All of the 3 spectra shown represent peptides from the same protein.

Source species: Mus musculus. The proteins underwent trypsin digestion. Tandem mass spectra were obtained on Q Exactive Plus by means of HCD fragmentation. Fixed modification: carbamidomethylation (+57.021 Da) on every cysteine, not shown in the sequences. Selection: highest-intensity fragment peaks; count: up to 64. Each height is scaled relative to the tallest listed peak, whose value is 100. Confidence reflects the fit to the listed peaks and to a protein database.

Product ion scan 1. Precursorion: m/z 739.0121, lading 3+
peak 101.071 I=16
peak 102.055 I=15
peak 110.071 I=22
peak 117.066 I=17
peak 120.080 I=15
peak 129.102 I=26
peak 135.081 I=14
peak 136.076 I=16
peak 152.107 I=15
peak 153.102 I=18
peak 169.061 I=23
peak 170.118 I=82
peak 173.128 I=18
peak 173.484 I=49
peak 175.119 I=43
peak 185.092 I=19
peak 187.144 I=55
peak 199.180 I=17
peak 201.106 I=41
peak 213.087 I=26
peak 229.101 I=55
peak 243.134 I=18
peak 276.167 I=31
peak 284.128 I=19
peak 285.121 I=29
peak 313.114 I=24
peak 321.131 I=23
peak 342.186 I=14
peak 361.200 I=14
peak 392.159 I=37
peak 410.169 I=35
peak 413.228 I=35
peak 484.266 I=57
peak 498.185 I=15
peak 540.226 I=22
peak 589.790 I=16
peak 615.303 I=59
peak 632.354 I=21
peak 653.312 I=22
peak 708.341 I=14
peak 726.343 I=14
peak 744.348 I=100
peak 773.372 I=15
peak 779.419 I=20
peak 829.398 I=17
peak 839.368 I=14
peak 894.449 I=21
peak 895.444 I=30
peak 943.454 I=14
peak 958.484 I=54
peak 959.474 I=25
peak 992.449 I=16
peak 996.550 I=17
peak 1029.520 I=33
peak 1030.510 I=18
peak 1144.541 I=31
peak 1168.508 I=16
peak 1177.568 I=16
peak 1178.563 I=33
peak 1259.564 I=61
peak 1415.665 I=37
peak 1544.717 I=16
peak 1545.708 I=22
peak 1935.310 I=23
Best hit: QGGSPMIEGVDDAK[+86.0368]EMAHTR
Confidence in the match: 0.90
Peaks accounted for:
peak 101.071 I=16 (a1)
peak 102.055 I=15 (immonium E)
peak 110.071 I=22 (immonium H)
peak 117.066 I=17 (none)
peak 120.080 I=15 (none)
peak 129.102 I=26 (none)
peak 135.081 I=14 (none)
peak 136.076 I=16 (none)
peak 152.107 I=15 (none)
peak 153.102 I=18 (none)
peak 169.061 I=23 (b2-NH3)
peak 170.118 I=82 (none)
peak 173.128 I=18 (none)
peak 173.484 I=49 (none)
peak 175.119 I=43 (y1)
peak 185.092 I=19 (int. SP)
peak 187.144 I=55 (none)
peak 199.180 I=17 (none)
peak 201.106 I=41 (int. PM-CO)
peak 213.087 I=26 (none)
peak 229.101 I=55 (int. PM)
peak 243.134 I=18 (int. IE)
peak 276.167 I=31 (y2)
peak 284.128 I=19 (none)
peak 285.121 I=29 (none)
peak 313.114 I=24 (b4-NH3)
peak 321.131 I=23 (none)
peak 342.186 I=14 (int. PMI)
peak 361.200 I=14 (none)
peak 392.159 I=37 (none)
peak 410.169 I=35 (b5-NH3)
peak 413.228 I=35 (y3)
peak 484.266 I=57 (y4)
peak 498.185 I=15 (none)
peak 540.226 I=22 (b6-H2O)
peak 589.790 I=16 (none)
peak 615.303 I=59 (y5)
peak 632.354 I=21 (none)
peak 653.312 I=22 (b7-H2O)
peak 708.341 I=14 (y12++)
peak 726.343 I=14 (y6-H2O)
peak 744.348 I=100 (y6)
peak 773.372 I=15 (none)
peak 779.419 I=20 (none)
peak 829.398 I=17 (y14++)
peak 839.368 I=14 (b9-H2O)
peak 894.449 I=21 (none)
peak 895.444 I=30 (none)
peak 943.454 I=14 (y16++)
peak 958.484 I=54 (y7)
peak 959.474 I=25 (none)
peak 992.449 I=16 (none)
peak 996.550 I=17 (none)
peak 1029.520 I=33 (y8)
peak 1030.510 I=18 (none)
peak 1144.541 I=31 (y9)
peak 1168.508 I=16 (b12-H2O)
peak 1177.568 I=16 (none)
peak 1178.563 I=33 (none)
peak 1259.564 I=61 (y10)
peak 1415.665 I=37 (y12)
peak 1544.717 I=16 (y13)
peak 1545.708 I=22 (y13 isotope)
peak 1935.310 I=23 (none)

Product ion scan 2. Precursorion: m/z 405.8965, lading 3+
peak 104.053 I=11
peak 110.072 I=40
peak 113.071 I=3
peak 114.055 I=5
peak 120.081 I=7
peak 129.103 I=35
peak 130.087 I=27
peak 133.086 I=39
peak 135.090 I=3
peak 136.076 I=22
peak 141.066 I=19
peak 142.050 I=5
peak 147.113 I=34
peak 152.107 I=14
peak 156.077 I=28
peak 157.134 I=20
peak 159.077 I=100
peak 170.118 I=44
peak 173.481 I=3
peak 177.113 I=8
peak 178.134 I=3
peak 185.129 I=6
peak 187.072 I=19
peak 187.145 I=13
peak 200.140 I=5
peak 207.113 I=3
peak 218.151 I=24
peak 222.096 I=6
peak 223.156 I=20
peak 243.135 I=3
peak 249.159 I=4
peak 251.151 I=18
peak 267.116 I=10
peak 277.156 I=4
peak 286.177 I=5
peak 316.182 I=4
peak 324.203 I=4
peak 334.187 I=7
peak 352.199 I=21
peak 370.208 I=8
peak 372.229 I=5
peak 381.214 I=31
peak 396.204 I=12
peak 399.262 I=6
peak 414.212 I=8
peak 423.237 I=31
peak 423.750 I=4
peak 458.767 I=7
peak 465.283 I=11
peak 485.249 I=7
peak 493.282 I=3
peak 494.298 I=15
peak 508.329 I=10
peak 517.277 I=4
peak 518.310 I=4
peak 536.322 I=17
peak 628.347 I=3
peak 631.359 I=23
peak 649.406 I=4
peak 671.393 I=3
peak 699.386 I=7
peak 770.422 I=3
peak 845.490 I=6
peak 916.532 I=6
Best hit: DALAK[+86.0368]HIYAK
Confidence in the match: 0.90
Peaks accounted for:
peak 104.053 I=11 (none)
peak 110.072 I=40 (immonium H)
peak 113.071 I=3 (none)
peak 114.055 I=5 (none)
peak 120.081 I=7 (none)
peak 129.103 I=35 (y1-H2O)
peak 130.087 I=27 (y1-NH3)
peak 133.086 I=39 (none)
peak 135.090 I=3 (none)
peak 136.076 I=22 (immonium Y)
peak 141.066 I=19 (none)
peak 142.050 I=5 (none)
peak 147.113 I=34 (y1)
peak 152.107 I=14 (none)
peak 156.077 I=28 (none)
peak 157.134 I=20 (int. AL-CO)
peak 159.077 I=100 (a2)
peak 170.118 I=44 (none)
peak 173.481 I=3 (none)
peak 177.113 I=8 (none)
peak 178.134 I=3 (none)
peak 185.129 I=6 (int. AL)
peak 187.072 I=19 (b2)
peak 187.145 I=13 (none)
peak 200.140 I=5 (y2-H2O)
peak 207.113 I=3 (none)
peak 218.151 I=24 (y2)
peak 222.096 I=6 (none)
peak 223.156 I=20 (int. HI-CO)
peak 243.135 I=3 (none)
peak 249.159 I=4 (int. IY-CO)
peak 251.151 I=18 (int. HI)
peak 267.116 I=10 (none)
peak 277.156 I=4 (int. IY)
peak 286.177 I=5 (int. AK[+86.0368])
peak 316.182 I=4 (y5++)
peak 324.203 I=4 (int. K[+86.0368]H-CO)
peak 334.187 I=7 (none)
peak 352.199 I=21 (int. K[+86.0368]H)
peak 370.208 I=8 (none)
peak 372.229 I=5 (none)
peak 381.214 I=31 (y3)
peak 396.204 I=12 (none)
peak 399.262 I=6 (int. LAK[+86.0368])
peak 414.212 I=8 (int. HIY)
peak 423.237 I=31 (int. AK[+86.0368]H)
peak 423.750 I=4 (none)
peak 458.767 I=7 (y7++)
peak 465.283 I=11 (int. K[+86.0368]HI)
peak 485.249 I=7 (int. HIYA)
peak 493.282 I=3 (none)
peak 494.298 I=15 (y4)
peak 508.329 I=10 (none)
peak 517.277 I=4 (none)
peak 518.310 I=4 (none)
peak 536.322 I=17 (int. LAK[+86.0368]H)
peak 628.347 I=3 (int. K[+86.0368]HIY)
peak 631.359 I=23 (y5)
peak 649.406 I=4 (none)
peak 671.393 I=3 (none)
peak 699.386 I=7 (none)
peak 770.422 I=3 (none)
peak 845.490 I=6 (y6)
peak 916.532 I=6 (y7)

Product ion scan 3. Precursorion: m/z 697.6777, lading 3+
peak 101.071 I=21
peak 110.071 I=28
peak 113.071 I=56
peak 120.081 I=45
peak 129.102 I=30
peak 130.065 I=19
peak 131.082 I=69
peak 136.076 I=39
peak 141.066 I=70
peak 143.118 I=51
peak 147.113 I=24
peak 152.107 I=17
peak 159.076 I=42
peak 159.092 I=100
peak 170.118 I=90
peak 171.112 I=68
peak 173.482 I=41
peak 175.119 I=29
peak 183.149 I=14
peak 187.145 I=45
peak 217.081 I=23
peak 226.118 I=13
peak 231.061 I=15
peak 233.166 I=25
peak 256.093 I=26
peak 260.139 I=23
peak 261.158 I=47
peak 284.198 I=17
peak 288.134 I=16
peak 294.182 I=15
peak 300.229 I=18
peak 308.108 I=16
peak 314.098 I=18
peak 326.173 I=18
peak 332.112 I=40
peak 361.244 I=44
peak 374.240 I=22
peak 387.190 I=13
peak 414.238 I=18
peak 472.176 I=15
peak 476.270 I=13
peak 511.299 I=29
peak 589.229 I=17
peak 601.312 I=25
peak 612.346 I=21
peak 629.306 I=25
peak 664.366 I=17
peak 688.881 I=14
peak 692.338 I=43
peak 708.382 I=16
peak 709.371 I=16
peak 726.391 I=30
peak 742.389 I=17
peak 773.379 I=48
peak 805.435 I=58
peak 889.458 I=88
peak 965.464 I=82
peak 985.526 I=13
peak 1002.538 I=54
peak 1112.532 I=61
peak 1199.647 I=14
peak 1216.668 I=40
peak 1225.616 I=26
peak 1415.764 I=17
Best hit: GTDDTWAQK[+86.0368]LYNTHLNK
Confidence in the match: 0.90
Peaks accounted for:
peak 101.071 I=21 (immonium Q)
peak 110.071 I=28 (immonium H)
peak 113.071 I=56 (none)
peak 120.081 I=45 (none)
peak 129.102 I=30 (y1-H2O)
peak 130.065 I=19 (none)
peak 131.082 I=69 (y2++)
peak 136.076 I=39 (immonium Y)
peak 141.066 I=70 (b2-H2O)
peak 143.118 I=51 (none)
peak 147.113 I=24 (y1)
peak 152.107 I=17 (none)
peak 159.076 I=42 (b2)
peak 159.092 I=100 (immonium W)
peak 170.118 I=90 (none)
peak 171.112 I=68 (none)
peak 173.482 I=41 (none)
peak 175.119 I=29 (none)
peak 183.149 I=14 (none)
peak 187.145 I=45 (none)
peak 217.081 I=23 (none)
peak 226.118 I=13 (none)
peak 231.061 I=15 (none)
peak 233.166 I=25 (none)
peak 256.093 I=26 (b3-H2O)
peak 260.139 I=23 (none)
peak 261.158 I=47 (y2)
peak 284.198 I=17 (none)
peak 288.134 I=16 (none)
peak 294.182 I=15 (none)
peak 300.229 I=18 (none)
peak 308.108 I=16 (none)
peak 314.098 I=18 (int. TDD-H2O)
peak 326.173 I=18 (none)
peak 332.112 I=40 (int. TDD)
peak 361.244 I=44 (none)
peak 374.240 I=22 (y3)
peak 387.190 I=13 (none)
peak 414.238 I=18 (int. AQK[+86.0368])
peak 472.176 I=15 (none)
peak 476.270 I=13 (none)
peak 511.299 I=29 (y4)
peak 589.229 I=17 (none)
peak 601.312 I=25 (none)
peak 612.346 I=21 (y5)
peak 629.306 I=25 (none)
peak 664.366 I=17 (none)
peak 688.881 I=14 (none)
peak 692.338 I=43 (none)
peak 708.382 I=16 (y11++)
peak 709.371 I=16 (none)
peak 726.391 I=30 (y6)
peak 742.389 I=17 (none)
peak 773.379 I=48 (none)
peak 805.435 I=58 (none)
peak 889.458 I=88 (y7)
peak 965.464 I=82 (none)
peak 985.526 I=13 (none)
peak 1002.538 I=54 (y8)
peak 1112.532 I=61 (none)
peak 1199.647 I=14 (y9-NH3)
peak 1216.668 I=40 (y9)
peak 1225.616 I=26 (none)
peak 1415.764 I=17 (y11)

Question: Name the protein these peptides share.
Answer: Unconventional myosin-Va (Myo5a, Q99104).